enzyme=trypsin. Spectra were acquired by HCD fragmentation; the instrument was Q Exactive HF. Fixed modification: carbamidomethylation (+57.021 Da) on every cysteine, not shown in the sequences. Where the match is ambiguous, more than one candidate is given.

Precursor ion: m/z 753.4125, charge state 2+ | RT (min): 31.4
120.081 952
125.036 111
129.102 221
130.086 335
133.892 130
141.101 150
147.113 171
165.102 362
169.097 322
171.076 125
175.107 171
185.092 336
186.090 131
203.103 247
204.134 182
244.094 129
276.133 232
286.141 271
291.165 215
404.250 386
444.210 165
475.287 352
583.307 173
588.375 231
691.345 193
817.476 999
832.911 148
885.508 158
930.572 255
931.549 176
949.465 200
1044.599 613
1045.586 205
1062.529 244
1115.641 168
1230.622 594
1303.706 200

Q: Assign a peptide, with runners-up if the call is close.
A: TTTSANIGTALALSGK (99%)

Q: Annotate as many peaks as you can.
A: 129.102 y1-H2O, 130.086 y1-NH3, 147.113 y1, 175.107 a2, 185.092 b2-H2O, 203.103 b2, 204.134 y2, 286.141 b3-H2O, 291.165 y3, 404.250 y4, 444.210 b5-H2O, 475.287 y5, 588.375 y6, 817.476 y9, 1044.599 y11, 1115.641 y12

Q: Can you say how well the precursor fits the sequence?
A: The calculated m/z equals 753.4121; accordingly, the error equals +0.5 ppm.

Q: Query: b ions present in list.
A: b2.

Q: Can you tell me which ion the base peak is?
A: m/z 817.476, ion y9, the last 9 residues (GTALALSGK), charge 1+.